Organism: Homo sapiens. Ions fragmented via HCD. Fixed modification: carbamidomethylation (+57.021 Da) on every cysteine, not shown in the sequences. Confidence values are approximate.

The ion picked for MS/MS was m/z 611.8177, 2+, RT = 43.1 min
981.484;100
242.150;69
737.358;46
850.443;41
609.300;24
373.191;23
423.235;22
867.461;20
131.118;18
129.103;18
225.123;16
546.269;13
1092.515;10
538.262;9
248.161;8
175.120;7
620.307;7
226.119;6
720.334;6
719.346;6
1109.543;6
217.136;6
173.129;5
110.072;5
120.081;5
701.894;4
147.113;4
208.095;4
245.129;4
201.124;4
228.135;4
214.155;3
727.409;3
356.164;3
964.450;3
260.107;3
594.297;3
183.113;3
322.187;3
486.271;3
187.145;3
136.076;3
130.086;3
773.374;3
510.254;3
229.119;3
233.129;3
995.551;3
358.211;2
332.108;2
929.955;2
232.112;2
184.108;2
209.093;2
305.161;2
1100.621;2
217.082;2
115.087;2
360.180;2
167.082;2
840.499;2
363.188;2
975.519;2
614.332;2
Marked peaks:
175.120,y1
322.187,y2
423.235,y3
538.262,y4
609.300,y5
737.358,y6
850.443,y7
981.484,y8
1109.543,y9
242.150,b2
373.191,b3
486.271,b4
614.332,b5
305.161,y2-NH3
719.346,y6-H2O
720.334,y6-NH3
360.180,y6-H2O++
964.450,y8-NH3
1092.515,y9-NH3
546.269,y9-H2O++
225.123,b2-NH3
356.164,b3-NH3
214.155,a2
217.082,DT internal
232.112,QM-CO internal
260.107,QM internal
120.081,F immonium
Possible sequences: {"IQMIQADTFR": "confident"}
Source protein: Leucine-rich repeat-containing protein 4 (LRRC4, Q9HBW1)
Protein positions: 87-96
Observed mass: 1221.621 Da
Order not fixed by the main ion series: none